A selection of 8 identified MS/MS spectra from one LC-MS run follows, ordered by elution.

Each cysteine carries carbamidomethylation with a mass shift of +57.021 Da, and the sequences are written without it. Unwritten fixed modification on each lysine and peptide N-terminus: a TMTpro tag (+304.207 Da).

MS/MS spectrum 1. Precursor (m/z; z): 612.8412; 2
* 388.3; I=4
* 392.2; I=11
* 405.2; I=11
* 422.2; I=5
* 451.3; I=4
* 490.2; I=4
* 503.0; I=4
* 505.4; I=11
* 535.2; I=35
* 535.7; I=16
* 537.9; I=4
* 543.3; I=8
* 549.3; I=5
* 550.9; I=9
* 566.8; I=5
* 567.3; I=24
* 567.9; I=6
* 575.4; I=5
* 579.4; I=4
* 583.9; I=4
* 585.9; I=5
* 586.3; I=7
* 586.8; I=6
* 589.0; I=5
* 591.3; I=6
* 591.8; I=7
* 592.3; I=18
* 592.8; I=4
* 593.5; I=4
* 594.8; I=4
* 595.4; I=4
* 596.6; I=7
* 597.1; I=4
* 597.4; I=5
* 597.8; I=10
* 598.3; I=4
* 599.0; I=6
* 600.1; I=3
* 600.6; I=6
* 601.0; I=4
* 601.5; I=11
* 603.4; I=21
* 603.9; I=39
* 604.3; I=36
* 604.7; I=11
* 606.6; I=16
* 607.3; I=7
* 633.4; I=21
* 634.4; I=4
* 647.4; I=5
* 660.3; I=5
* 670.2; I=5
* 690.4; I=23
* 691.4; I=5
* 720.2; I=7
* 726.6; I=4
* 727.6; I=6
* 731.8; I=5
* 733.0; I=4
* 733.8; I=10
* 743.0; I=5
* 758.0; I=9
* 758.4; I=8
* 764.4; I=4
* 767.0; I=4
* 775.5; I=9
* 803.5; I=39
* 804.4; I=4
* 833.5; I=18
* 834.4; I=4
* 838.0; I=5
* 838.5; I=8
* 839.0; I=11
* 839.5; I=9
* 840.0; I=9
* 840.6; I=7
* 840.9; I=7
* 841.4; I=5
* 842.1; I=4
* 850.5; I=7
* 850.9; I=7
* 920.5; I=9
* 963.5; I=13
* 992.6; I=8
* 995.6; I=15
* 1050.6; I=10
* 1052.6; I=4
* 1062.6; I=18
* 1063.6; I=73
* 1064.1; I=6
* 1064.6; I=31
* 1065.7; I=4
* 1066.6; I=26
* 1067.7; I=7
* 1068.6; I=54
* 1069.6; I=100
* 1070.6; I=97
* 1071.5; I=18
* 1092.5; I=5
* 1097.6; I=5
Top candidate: SLQGICSR
Confidence in the match: very strong, 99%
Formula: C44[13C]7H90N14[15N]2O16S; Intensity explained: 23%; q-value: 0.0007
Marked peaks:
392.2 b_1
405.2 y_3-17
422.2 y_3
505.4 b_2
535.2 y_4
592.3 y_5
603.9 parent-18^2
633.4 b_3
634.4 b_3 isotope
690.4 b_4
691.4 b_4 isotope
775.5 a_5
803.5 b_5
804.4 b_5 isotope
833.5 y_7
834.4 y_7 isotope
963.5 b_6
1050.6 b_7

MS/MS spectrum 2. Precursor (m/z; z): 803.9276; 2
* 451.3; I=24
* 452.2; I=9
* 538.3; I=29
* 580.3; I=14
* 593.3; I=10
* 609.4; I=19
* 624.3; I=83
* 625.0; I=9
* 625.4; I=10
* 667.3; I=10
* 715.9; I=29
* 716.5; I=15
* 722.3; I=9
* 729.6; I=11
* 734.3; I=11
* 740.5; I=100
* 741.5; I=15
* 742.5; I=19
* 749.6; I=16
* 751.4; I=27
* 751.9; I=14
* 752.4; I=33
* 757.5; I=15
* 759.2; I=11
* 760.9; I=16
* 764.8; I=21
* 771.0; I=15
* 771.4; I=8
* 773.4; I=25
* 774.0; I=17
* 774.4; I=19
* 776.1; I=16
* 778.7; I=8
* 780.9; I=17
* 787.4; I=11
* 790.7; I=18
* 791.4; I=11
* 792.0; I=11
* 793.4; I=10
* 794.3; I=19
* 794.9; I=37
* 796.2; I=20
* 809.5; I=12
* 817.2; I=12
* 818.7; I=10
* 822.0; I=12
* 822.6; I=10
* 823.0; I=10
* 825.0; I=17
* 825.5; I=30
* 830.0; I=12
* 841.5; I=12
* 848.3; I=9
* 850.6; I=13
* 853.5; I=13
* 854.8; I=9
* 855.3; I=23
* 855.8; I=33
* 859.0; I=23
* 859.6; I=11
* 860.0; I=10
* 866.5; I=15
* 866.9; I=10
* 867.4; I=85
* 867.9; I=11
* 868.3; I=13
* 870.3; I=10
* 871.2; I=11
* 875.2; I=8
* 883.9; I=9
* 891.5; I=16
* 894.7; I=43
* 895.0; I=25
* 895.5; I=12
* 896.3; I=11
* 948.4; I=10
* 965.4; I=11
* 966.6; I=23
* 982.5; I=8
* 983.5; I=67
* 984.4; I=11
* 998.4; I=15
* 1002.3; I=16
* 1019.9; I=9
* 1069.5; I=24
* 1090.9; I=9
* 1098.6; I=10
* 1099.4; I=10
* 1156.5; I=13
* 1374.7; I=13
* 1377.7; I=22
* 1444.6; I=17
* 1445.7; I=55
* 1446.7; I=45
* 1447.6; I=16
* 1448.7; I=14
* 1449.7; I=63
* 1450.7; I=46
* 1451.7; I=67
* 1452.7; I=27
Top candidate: GFDQDMASK
Confidence in the match: very strong, 99%
Formula: C57[13C]14H113N13[15N]4O22S; Intensity explained: 29%; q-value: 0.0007
Marked peaks:
451.3 y_1
452.2 y_1 isotope
538.3 y_2
609.4 y_3
624.3 b_3
734.3 b_4-18
740.5 y_4
741.5 y_4 isotope
752.4 b_4
794.9 parent-18^2
867.4 b_5
983.5 y_6
984.4 y_6 isotope
998.4 b_6
1069.5 b_7
1098.6 y_7
1156.5 b_8

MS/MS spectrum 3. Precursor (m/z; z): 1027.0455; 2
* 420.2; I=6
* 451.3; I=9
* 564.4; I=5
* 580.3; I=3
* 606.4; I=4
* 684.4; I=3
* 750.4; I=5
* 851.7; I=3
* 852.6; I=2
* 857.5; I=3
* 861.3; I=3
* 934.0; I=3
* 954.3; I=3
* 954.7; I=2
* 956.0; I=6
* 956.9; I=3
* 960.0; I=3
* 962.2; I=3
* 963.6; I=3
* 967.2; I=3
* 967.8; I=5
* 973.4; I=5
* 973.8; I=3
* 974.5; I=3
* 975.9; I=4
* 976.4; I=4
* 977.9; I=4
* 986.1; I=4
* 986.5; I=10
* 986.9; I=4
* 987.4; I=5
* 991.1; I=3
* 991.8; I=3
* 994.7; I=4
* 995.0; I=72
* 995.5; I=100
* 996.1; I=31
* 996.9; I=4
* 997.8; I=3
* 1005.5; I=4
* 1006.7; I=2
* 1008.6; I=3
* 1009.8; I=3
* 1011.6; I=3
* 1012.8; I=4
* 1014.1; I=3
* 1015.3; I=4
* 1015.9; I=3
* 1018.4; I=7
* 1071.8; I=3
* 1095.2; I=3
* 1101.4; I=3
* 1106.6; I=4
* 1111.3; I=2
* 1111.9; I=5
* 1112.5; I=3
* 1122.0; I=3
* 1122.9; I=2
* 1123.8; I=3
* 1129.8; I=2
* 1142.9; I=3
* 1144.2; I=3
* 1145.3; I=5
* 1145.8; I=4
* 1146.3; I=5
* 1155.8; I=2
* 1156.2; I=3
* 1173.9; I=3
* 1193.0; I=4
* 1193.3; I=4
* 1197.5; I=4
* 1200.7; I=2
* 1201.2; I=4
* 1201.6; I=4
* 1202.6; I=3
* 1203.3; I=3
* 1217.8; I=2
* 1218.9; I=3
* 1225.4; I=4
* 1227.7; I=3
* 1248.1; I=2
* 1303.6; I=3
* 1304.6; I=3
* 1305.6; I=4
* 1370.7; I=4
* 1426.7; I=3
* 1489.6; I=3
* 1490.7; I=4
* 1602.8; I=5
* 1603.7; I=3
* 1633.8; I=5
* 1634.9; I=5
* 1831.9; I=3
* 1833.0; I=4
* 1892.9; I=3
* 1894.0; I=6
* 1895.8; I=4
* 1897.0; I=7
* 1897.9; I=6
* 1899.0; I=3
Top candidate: DYTSGNM[Oxidation]LTGELK
Confidence in the match: strong, 90%
Formula: C76[13C]14H147N17[15N]4O30S; Intensity explained: 10%; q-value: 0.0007
Marked peaks:
420.2 b_1
451.3 y_1
564.4 y_2
684.4 b_3
750.4 y_4
1202.6 b_8
1303.6 b_9
1304.6 b_9 isotope
1489.6 b_11
1602.8 b_12
1603.7 b_12 isotope
1633.8 y_12
1634.9 y_12 isotope

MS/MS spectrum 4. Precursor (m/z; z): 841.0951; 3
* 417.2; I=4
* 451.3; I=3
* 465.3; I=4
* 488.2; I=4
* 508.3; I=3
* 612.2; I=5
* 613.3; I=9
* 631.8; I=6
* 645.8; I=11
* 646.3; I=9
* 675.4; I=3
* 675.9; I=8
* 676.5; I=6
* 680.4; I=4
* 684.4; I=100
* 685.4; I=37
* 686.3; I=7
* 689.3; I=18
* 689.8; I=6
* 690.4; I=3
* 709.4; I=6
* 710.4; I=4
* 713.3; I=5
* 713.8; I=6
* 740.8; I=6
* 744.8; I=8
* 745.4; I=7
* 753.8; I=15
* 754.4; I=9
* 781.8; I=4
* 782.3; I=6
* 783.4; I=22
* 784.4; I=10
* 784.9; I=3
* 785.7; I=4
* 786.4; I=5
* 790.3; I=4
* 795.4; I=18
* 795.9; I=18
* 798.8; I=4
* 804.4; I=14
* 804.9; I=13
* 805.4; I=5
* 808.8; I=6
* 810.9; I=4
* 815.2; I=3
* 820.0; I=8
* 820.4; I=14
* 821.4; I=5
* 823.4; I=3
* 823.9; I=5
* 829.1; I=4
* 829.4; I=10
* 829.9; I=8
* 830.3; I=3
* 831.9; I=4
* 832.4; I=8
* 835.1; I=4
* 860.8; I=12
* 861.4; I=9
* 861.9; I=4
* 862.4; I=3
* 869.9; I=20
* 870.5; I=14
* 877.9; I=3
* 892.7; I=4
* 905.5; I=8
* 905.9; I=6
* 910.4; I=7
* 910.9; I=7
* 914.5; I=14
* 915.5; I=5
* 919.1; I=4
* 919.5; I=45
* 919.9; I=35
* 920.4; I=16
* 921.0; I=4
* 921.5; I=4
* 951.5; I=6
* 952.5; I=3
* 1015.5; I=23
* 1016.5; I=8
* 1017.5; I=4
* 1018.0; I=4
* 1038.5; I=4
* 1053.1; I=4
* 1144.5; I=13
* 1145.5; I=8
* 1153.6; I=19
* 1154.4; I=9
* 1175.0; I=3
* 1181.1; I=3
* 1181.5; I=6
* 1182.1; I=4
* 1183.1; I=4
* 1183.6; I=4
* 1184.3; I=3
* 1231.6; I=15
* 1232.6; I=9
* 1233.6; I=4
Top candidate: GFSLELSDHSETMVPVAGQGR
Confidence in the match: very strong, 99%
Formula: C102[13C]7H174N28[15N]2O36S; Intensity explained: 54%; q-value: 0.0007
Marked peaks:
417.2 y_4
488.2 y_5
645.8 b_9^2
684.4 y_7
685.4 y_7 isotope
689.3 b_10^2
709.4 b_4
744.8 b_11-18^2
753.8 b_11^2
783.4 y_8
784.4 y_8 isotope
795.4 b_12-18^2
804.4 b_12^2
820.4 b_5-18
821.4 b_5-18 isotope
860.8 b_13-18^2
869.9 b_13^2
914.5 y_9
915.5 y_9 isotope
919.5 b_14^2
951.5 b_6
952.5 b_6 isotope
1015.5 y_10
1016.5 y_10 isotope
1038.5 b_7
1144.5 y_11
1153.6 b_8
1154.4 b_8 isotope
1231.6 y_12
1232.6 y_12 isotope

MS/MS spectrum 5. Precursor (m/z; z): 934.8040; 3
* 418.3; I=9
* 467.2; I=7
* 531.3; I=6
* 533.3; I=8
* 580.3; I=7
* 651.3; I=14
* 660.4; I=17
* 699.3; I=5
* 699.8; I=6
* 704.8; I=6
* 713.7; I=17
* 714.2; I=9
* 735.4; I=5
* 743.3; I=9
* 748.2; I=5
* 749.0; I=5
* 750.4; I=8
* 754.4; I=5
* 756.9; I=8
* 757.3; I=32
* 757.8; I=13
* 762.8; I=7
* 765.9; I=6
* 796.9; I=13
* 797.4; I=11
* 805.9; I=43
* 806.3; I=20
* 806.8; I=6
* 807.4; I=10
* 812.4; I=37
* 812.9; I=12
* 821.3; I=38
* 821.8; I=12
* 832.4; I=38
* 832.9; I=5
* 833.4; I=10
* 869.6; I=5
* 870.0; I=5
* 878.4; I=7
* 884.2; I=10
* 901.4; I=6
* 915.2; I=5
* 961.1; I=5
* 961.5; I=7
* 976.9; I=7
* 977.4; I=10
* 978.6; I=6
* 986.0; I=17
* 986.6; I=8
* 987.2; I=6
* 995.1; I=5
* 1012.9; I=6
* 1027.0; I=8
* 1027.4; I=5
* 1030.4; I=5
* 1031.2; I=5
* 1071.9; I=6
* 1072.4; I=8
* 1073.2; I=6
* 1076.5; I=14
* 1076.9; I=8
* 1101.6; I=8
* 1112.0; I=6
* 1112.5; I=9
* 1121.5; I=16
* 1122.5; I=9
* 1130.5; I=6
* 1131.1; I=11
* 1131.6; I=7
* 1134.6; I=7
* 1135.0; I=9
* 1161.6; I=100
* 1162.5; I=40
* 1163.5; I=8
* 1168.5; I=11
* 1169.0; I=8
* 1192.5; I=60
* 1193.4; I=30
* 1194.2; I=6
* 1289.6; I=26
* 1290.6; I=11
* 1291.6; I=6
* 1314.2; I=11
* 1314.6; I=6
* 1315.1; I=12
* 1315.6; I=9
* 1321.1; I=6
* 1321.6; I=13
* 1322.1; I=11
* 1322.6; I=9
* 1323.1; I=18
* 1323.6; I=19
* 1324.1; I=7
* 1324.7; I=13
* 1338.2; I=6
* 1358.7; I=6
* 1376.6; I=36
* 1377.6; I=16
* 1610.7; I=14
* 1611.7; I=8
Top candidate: LLEGDECAPHSQPWQVALYER
Confidence in the match: very strong, 99%
Formula: C118[13C]7H189N31[15N]2O38S; Intensity explained: 60%; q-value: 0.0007
Marked peaks:
418.3 b_1
467.2 y_3
531.3 b_2
580.3 y_4
651.3 y_5
660.4 b_3
699.3 b_4-18
704.8 b_10-18^2
713.7 b_10^2
750.4 y_6
757.3 y_12^2 or b_11^2
796.9 y_13-18^2
805.9 y_13^2
812.4 b_12-18^2
821.3 b_12^2
832.4 b_5
870.0 b_13^2
878.4 y_7
961.5 b_6
986.0 y_16^2
1027.0 b_15^2
1071.9 y_18^2
1076.5 b_16^2
1112.5 b_17^2
1121.5 b_7
1122.5 b_7 isotope
1161.6 y_9
1162.5 y_9 isotope
1168.5 b_18^2
1192.5 b_8
1193.4 b_8 isotope
1289.6 y_10 or b_9
1315.1 b_20^2
1358.7 y_11-18
1376.6 y_11
1377.6 y_11 isotope
1610.7 y_13
1611.7 y_13 isotope

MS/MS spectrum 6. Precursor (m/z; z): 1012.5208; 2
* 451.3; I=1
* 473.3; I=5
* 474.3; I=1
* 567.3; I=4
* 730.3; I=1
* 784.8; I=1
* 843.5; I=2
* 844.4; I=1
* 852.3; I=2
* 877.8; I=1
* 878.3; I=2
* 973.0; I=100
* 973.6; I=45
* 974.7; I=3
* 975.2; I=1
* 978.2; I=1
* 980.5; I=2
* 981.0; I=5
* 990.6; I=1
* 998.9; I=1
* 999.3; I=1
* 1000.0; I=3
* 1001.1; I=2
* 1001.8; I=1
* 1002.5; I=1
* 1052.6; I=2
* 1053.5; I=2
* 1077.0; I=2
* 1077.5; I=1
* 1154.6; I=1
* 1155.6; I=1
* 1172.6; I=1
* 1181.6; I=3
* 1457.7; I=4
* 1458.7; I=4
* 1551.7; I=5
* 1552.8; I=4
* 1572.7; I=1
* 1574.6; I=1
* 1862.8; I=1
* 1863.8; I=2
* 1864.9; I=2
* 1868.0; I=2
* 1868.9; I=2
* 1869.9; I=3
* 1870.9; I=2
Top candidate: FDYIETVTYDGIQR
Confidence in the match: strong, 90%
Formula: C86[13C]7H139N19[15N]2O29; Intensity explained: 16%; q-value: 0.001
Marked peaks:
473.3 y_4
474.3 y_4 isotope
567.3 b_2
843.5 b_4
844.4 b_4 isotope
1154.6 b_7-18
1155.6 b_7-18 isotope
1172.6 b_7
1181.6 y_10
1457.7 y_12
1458.7 y_12 isotope
1551.7 b_10
1552.8 b_10 isotope

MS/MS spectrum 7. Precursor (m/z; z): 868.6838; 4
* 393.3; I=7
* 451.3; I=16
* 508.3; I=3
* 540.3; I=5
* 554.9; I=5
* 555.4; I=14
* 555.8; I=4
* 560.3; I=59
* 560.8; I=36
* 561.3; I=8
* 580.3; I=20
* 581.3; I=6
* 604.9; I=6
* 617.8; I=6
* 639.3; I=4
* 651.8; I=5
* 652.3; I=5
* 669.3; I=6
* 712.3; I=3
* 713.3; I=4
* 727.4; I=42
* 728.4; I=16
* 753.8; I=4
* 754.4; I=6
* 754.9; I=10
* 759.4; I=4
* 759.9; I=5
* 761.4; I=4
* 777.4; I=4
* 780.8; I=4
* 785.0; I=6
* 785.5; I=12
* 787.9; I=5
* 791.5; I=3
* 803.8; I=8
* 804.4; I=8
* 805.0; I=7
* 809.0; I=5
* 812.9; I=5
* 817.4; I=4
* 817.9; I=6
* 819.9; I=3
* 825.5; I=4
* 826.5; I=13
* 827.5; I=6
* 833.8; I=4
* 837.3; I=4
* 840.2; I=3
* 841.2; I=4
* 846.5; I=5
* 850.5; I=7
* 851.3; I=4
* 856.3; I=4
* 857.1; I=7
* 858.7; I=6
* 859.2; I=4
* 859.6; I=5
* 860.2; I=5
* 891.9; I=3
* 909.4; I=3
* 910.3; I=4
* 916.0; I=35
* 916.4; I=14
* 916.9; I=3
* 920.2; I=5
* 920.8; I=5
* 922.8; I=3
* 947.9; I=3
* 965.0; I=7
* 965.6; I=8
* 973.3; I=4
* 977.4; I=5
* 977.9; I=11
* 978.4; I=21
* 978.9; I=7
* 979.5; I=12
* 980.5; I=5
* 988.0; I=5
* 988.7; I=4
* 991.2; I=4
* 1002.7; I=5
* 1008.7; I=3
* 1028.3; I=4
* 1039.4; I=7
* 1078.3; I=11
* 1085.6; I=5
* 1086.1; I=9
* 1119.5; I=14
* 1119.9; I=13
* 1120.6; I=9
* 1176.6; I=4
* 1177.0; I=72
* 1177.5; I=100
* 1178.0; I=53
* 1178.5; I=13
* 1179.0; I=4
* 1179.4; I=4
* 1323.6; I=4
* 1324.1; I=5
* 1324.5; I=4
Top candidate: ESELCSSSIYHQNDPWDPPVVFEK
Confidence in the match: strong, 90%
Formula: C143[13C]14H233N33[15N]4O49S; Intensity explained: 31%; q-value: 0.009
Marked peaks:
451.3 y_1
560.3 y_7^2
580.3 y_2
581.3 y_2 isotope
727.4 y_3
728.4 y_3 isotope
826.5 y_4
827.5 y_4 isotope
977.9 b_14^2
1119.5 b_16^2
1177.5 b_17^2
1323.6 b_20^2

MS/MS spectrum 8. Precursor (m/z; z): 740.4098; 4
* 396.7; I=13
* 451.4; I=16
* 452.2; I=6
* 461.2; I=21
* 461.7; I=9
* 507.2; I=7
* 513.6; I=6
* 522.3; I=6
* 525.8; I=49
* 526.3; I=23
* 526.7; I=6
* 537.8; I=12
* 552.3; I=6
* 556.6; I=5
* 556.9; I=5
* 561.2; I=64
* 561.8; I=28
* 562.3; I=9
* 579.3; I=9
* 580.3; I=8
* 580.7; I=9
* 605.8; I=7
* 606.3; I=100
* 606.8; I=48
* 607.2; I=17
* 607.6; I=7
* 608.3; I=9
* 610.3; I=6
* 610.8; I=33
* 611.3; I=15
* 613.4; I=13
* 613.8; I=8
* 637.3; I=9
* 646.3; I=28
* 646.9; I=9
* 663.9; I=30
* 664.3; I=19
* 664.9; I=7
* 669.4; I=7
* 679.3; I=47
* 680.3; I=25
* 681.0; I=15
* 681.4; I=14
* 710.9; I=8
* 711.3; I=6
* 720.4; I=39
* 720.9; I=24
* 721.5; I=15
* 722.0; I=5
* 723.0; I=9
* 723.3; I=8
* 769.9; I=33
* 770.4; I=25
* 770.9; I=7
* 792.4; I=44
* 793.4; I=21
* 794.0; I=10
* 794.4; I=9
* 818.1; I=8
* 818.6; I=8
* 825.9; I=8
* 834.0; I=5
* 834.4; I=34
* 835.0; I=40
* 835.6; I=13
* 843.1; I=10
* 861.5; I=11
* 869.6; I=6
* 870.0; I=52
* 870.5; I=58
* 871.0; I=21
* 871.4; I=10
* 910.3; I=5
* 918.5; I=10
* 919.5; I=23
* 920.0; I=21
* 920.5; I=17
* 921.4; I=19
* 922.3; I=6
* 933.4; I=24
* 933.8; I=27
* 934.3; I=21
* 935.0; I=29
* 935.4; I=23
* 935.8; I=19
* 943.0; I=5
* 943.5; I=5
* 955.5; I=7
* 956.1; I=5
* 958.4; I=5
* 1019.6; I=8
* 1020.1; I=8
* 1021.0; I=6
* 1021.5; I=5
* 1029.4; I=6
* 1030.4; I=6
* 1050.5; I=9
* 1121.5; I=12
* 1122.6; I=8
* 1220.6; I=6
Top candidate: SDTALEEAVAEVLDHRPIEQK
Confidence in the match: very strong, 99%
Formula: C116[13C]14H214N30[15N]4O43; Intensity explained: 39%; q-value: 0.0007
Marked peaks:
451.4 y_1
452.2 y_1 isotope
507.2 b_2
561.2 y_2-18 or b_8^2
579.3 y_2
606.3 y_7^2
637.3 y_14^3 or b_10-18^2
646.3 b_10^2
679.3 b_4
680.3 b_4 isotope
710.9 b_11^2
720.4 y_9^2
769.9 y_10^2
792.4 b_5
793.4 b_5 isotope
834.4 y_11^2
870.5 y_12^2
918.5 y_5
919.5 y_13^2
921.4 b_6
922.3 b_6 isotope
943.0 b_15^2
1019.6 y_15^2
1050.5 b_7
1121.5 b_8
1122.6 b_8 isotope
1220.6 b_9

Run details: The specimen is from Macaca mulatta. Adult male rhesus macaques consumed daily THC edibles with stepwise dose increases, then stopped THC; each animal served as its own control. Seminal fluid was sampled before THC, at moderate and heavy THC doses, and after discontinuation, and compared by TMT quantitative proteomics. Proteolysis was carried out with trypsin. Which instrument? Orbitrap Fusion. Fragments were measured at unit resolution, so match them within 0.5 m/z.